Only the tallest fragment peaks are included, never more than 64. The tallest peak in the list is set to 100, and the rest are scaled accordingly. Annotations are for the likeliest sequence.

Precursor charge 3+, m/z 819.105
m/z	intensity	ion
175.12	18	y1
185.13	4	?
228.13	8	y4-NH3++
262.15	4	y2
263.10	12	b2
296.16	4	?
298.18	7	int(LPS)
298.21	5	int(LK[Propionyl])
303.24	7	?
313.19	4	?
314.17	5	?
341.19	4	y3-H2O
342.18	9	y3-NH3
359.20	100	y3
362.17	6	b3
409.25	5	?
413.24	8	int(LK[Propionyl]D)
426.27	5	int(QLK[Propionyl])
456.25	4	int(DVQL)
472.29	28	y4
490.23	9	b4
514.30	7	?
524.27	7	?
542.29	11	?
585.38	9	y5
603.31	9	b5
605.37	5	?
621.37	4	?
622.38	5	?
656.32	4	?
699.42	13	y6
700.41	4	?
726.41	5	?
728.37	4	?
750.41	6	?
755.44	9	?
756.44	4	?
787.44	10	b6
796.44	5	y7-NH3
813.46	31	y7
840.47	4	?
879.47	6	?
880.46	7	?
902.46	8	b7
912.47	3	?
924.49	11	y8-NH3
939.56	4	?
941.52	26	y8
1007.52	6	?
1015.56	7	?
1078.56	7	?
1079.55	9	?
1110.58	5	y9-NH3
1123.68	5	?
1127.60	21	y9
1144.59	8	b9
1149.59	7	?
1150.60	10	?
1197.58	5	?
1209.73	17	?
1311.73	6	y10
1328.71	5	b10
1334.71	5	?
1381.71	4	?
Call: FDVQLK[Propionyl]DLEK[Propionyl]WQNNLLPSR
Estimated probability: 90%
Close rivals: none in contention
Molecular formula: C112H175N29O33; Matched intensity: 65%; Bonds covered: 16 of 18; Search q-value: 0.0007; Source protein: Small ribosomal subunit protein uS8 (RPS15A, P62244); Protein positions: 79-97; Observed mass: 2454.293 Da

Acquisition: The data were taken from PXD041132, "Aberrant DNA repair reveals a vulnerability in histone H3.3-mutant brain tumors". Taxonomy: Homo sapiens. enzyme=trypsin. The fragmentation method was HCD, and the measurements were made on Q Exactive HF.